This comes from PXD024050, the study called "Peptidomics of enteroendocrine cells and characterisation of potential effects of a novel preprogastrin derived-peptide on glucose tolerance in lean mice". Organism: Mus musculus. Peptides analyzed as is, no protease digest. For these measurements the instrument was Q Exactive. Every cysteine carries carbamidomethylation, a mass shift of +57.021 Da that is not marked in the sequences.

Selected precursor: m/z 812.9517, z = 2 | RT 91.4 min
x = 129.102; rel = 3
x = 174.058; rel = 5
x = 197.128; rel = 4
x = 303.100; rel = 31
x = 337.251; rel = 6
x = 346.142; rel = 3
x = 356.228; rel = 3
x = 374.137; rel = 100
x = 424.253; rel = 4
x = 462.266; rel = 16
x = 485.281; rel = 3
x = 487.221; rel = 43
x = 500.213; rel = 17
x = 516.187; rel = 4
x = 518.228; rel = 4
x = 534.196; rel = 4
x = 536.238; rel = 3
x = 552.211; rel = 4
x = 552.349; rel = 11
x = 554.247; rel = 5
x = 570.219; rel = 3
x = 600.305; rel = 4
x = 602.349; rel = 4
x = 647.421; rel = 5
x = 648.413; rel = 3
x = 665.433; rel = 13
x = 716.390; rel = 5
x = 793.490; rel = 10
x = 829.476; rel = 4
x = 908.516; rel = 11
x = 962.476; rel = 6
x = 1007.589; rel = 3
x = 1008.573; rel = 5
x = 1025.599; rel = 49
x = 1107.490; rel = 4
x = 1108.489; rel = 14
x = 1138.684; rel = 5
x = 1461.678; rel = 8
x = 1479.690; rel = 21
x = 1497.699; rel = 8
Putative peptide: [Acetyl]-MEALIPVINKLQDV, 0.99
Modifications: acetylation on the N-terminus
Precursor error: -1.1 ppm
Bond coverage: 8 of 13
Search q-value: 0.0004
Protein: Dynamin-1-like protein (Dnm1l, Q8K1M6)
Taxon: Mus musculus
Measured neutral mass: 1623.889 Da
Residues whose order the peaks leave open: P6-V7, K10-V14
Ions assigned:
374.137 → b3
1025.599 → y9
487.221 → b4
303.100 → b2
665.433 → internal PVINKL
552.349 → internal PVINK
1138.684 → y10
716.390 → y6
174.058 → b1
1008.573 → y9-NH3
829.476 → y7
424.253 → internal PVIN
602.349 → y5
600.305 → b5
197.128 → internal PV
356.228 → internal INK
1007.589 → y9-H2O
346.142 → a3